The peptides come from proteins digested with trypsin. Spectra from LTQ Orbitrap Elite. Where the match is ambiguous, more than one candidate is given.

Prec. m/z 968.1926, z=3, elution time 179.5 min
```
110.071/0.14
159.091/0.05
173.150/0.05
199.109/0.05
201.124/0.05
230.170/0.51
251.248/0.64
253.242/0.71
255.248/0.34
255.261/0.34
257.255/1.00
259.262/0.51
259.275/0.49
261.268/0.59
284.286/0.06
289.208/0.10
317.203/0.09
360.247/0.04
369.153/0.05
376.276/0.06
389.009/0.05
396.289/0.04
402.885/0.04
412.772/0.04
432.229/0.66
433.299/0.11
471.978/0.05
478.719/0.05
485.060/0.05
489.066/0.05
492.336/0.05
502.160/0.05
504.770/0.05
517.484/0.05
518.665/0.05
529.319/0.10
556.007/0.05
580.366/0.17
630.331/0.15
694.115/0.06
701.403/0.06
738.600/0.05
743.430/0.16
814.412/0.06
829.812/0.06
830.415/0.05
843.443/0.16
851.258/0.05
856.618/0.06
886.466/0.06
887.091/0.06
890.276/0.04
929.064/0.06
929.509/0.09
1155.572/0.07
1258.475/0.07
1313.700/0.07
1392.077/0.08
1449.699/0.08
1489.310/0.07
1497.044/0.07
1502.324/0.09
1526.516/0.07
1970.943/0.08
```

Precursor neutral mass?
It comes to 2901.556 Da, via (m/z − 1.00728) × 3.

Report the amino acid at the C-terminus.
K, lysine.

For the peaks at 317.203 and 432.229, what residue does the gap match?
The gap is 115.026, which matches aspartate (D), residue mass 115.027.

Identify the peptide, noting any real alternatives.
[+229.1629]-SDPTVNMVDIDLSK[+229.1629]WYFGK[+229.1629] - firm, 99%

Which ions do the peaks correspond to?
immonium W at 159.091; whole tag at 230.170; a1 at 289.208; b1 at 317.203; y1 at 376.276; b2 at 432.229; y2 at 433.299; y3 at 580.366; b4 at 630.331; y4 at 743.430; b6 at 843.443; y5 at 929.509